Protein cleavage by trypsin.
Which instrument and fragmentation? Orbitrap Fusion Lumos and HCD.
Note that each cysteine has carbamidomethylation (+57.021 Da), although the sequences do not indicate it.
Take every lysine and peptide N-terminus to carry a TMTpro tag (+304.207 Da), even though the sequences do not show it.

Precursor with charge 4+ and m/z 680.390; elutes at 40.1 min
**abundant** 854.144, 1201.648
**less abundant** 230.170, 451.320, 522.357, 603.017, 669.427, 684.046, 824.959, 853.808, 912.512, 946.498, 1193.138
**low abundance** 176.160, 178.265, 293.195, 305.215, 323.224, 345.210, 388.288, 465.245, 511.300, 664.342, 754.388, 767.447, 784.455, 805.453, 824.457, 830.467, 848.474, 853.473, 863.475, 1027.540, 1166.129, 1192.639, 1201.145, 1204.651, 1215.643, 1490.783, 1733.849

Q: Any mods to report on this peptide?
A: The answer is no.

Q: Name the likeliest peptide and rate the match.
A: CAQYKKDGADFAK
Estimated confidence: almost certain
Competing matches: none close

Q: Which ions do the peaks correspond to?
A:
451.320 → y1 +K
522.357 → y2 +A
669.427 → y3 +F
784.455 → y4 +D
912.512 → y6 +GA
1027.540 → y7 +D
465.245 → b1 +C
664.342 → b3 +AQ
603.017 → b7+++
684.046 → b10+++ +GAD
305.215 → tag ion

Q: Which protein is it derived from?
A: Fructose-bisphosphate aldolase C (Aldoc, P05063), residues 135 to 147 (not unique: other genes encoding it, 2).

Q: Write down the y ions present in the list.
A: y1, y2, y3, y4, y6 and y7.

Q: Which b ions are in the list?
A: b1, b3, b7 and b10.